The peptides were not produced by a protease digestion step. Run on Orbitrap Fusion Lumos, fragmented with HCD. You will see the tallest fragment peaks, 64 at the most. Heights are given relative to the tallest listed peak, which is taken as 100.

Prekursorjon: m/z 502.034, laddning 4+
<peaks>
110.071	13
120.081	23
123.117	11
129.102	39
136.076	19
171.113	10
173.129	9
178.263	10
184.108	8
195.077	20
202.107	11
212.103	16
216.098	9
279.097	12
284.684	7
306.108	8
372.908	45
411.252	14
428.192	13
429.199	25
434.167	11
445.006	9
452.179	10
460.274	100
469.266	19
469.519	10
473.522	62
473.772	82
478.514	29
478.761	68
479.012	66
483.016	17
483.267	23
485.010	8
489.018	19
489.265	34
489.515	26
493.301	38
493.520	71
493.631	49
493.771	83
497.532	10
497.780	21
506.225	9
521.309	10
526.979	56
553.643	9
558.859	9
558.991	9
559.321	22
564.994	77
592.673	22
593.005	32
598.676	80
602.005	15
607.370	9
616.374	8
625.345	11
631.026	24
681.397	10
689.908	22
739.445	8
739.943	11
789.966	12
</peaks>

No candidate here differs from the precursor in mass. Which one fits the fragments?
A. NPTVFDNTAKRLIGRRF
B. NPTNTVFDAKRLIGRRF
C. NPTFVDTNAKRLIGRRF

B, peptide NPTNTVFDAKRLIGRRF. How many b and y ions does each candidate match? 6 for A, 14 for B and 6 for C.

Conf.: 99%
Interpreted peaks: y11^3 at 460.274; y16^4+i at 473.772; y15^3 at 598.676; y14^3 at 564.994; y16^4 at 473.522; y13^3 at 526.979; y12^3+i at 493.631; y9^3 at 372.908; y12^3 at 493.301; y16^3 at 631.026; F immonium at 120.081; y11^2 at 689.908; precursor-NH3^4 at 497.780; b2-NH3 at 195.077; b2 at 212.103; y10^3 at 411.252; y13^2 at 789.966; y12^2+i at 739.943; y11-NH3^2 at 681.397; precursor-H2O^4 at 497.532; y10-H2O^2 at 607.370; y9^2 at 558.859; y12^2 at 739.445; a2 at 184.108; y10^2 at 616.374